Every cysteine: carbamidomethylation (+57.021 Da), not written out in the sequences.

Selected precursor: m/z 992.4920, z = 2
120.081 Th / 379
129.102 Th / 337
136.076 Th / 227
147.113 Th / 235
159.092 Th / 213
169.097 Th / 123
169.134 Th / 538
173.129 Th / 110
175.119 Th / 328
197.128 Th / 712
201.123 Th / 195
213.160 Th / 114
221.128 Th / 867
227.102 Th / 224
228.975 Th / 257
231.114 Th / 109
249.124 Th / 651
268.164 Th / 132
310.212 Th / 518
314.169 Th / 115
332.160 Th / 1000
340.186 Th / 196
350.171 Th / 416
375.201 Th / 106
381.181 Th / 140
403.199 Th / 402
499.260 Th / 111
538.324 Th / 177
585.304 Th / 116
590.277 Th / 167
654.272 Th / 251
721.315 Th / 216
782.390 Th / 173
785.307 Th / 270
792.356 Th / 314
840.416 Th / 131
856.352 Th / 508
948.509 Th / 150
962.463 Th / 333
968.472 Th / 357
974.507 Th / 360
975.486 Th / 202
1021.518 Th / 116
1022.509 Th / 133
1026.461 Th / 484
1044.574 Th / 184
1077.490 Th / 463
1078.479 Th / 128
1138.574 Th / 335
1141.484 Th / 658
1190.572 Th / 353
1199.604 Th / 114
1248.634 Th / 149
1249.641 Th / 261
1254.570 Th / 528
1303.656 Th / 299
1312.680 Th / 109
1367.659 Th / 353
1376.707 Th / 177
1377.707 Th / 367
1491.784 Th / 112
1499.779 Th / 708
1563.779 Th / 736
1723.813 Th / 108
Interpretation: TFTAPVLIDGIAMGSESM(+15.99)K
ID confidence: 99%
Mass error: +0.1 ppm | Matched intensity: 69% | Backbone bonds with an ion: 11 of 18 | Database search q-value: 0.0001
Ion assignments: imm(F) (120.081), y1-H2O (129.102), y1 (147.113), int. AP (169.097), int. PV-CO (169.134), int. PV (197.128), int. VL (213.160), a2 (221.128), b2-H2O (231.114), b2 (249.124), int. APV (268.164), int. PVL (310.212), b3-H2O (332.160), b3 (350.171), y3 (381.181), b4-H2O (403.199), int. PVLID (538.324), y6-CH4SO (590.277), y6 (654.272), y7-CH4SO (721.315), y15^2 (782.390), y8-CH4SO (792.356), y8 (856.352), y10-CH4SO (962.463), y10 (1026.461), y11-CH4SO (1077.490), y11 (1141.484), y12-CH4SO (1190.572), y12 (1254.570), y13-CH4SO (1303.656), y13 (1367.659), y15-CH4SO (1499.779), y15 (1563.779)

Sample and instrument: Protein digestion was performed with trypsin. MS instrument: Orbitrap Exploris 480 | fragmentation: HCD.